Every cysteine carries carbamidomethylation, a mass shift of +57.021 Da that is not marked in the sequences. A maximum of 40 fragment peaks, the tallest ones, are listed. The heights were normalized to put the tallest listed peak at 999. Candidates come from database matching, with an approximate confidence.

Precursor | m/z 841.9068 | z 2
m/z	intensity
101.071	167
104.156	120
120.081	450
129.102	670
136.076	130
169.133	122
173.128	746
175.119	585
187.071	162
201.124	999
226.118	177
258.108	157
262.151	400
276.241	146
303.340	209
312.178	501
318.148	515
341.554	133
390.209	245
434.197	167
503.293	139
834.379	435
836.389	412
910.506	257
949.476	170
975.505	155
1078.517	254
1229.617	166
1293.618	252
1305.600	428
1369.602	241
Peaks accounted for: y1 = 175.119; y3 = 390.209; y4 = 503.293; y7 = 836.389; y8 = 949.476; y9 = 1078.517; y12 = 1369.602; b2 = 201.124; y12-CH4SO = 1305.600; a2 = 173.128; int DA = 187.071; immonium Q = 101.071
Peptide candidates: {"TVLGSM(ox)ELDAM(ox)LSQR": 0.99}
Mods: oxidation on M6 and oxidation on M11; Chemical formula: C68H119N19O26S2; Monoisotopic mass: 1681.8015 Da; Matched intensity: 47%; Bonds covered: 8 of 14; Measured neutral mass: 1681.799 Da

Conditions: Proteins were digested with trypsin. MS/MS acquired on Q Exactive HF.